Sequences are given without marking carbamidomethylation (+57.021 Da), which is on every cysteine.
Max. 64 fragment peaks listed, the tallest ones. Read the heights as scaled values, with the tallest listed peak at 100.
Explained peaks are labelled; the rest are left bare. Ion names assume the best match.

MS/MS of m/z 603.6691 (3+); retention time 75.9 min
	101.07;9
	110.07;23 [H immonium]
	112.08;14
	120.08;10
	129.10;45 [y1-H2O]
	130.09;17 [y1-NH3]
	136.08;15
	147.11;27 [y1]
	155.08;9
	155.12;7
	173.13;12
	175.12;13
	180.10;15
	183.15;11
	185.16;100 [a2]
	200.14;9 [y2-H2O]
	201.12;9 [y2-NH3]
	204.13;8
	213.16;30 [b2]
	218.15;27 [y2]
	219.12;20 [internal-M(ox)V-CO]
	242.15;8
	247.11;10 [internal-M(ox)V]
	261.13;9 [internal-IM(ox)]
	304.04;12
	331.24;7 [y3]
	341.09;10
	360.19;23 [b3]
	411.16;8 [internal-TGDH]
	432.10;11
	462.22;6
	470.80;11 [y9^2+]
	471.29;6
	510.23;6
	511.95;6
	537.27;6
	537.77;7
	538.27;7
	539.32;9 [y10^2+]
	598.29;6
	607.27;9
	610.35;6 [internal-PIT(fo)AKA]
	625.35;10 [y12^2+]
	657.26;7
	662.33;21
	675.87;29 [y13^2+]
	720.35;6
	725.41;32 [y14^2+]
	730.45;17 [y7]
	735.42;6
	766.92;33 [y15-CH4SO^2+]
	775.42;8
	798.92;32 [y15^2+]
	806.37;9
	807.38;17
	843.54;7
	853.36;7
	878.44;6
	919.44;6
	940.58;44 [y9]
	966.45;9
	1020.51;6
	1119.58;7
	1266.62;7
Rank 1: VIM(ox)VTGDHPIT(fo)AKAIAK
How sure: possible, 60%
Competing matches: VIM(ox)VTGDHPITAK(fo)AIAK [unlikely, 25%]; another sequence or form [unlikely, 15%]
Precursor neutral mass: 1807.985 Da

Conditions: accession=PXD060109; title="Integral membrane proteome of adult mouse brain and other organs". Material from Mus musculus was analysed. The sample: genotype: wild type; material: forebrain; extract: integral membrane fraction (carbonate-extracted); time: adult. The digesting enzyme was trypsin.